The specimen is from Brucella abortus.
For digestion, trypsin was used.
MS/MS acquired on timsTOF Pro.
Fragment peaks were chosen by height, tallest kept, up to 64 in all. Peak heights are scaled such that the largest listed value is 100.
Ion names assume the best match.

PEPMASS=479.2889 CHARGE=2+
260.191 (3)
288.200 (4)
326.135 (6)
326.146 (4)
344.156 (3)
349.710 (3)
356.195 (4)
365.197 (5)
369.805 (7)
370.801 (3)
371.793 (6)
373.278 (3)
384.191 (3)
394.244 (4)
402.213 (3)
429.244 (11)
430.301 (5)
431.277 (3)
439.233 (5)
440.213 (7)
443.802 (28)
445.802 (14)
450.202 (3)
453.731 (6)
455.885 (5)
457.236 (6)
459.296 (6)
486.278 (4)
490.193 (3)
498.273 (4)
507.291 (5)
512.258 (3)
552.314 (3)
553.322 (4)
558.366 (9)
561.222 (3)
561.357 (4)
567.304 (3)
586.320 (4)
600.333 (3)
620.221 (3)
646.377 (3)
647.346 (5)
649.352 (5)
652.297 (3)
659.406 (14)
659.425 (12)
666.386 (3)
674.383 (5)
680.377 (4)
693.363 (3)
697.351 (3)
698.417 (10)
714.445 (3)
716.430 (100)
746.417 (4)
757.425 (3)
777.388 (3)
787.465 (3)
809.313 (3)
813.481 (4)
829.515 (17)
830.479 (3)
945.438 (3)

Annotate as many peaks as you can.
[(373.278, "y3 +LLK"), (430.301, "y4 +G"), (558.366, "y5 +Q"), (659.406, "y6 +T"), (716.430, "y7 +G"), (829.515, "y8 +I"), (698.417, "y7-18"), (349.710, "y7-18(2+)"), (680.377, "b8-18"), (344.156, "internal GTQG")]

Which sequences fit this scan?
GAIGTQGLLK, probability 0.99

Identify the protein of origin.
Delta-aminolevulinic acid dehydratase (hemB, Q57DZ2), residues 226 to 235.

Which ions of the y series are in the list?
y3, y4, y5, y6, y7 and y8.

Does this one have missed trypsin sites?
No missed sites.